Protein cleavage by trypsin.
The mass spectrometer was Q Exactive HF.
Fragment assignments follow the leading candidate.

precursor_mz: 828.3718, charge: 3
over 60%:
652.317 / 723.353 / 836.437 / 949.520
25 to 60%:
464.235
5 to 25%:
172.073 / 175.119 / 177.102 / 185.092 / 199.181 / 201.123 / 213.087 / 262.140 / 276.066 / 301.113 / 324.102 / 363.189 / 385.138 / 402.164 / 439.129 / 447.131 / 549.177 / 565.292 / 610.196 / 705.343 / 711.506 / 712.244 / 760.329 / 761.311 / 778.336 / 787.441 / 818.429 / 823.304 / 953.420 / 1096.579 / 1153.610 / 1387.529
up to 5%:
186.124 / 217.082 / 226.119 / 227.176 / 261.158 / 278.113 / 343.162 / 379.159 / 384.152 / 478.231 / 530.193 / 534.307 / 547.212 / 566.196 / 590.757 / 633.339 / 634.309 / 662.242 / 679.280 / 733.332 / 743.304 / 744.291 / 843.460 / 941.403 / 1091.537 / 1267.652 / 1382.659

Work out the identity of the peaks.
y2 262.140
y3 363.189
y4 464.235
y5 565.292
y6 652.317
y7 723.353
y8 836.437
y9 949.520
y10 1096.579
y11 1153.610
y12 1267.652
y13 1382.659
b2 172.073
b3 301.113
b4 402.164
b6 679.280
b7 778.336
b8 941.403
b12 1387.529
y6-H2O 634.309
y7-H2O 705.343
y8-H2O 818.429
b4-H2O 384.152
b4-NH3 385.138
b5-H2O 547.212
b6-NH3 662.242
b7-H2O 760.329
b7-NH3 761.311
int LL-CO 199.181
int TD 217.082
int LL 227.176
int FL 261.158
int C(cam)D 276.066
int YN 278.113
int YC(cam) 324.102
int TYN 379.159
int YC(cam)D 439.129
int C(cam)DNG 447.131
int TYNV 478.231

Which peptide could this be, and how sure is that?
{"NGETYNVYC(cam)DNGFLLASTTTDK": "99%"}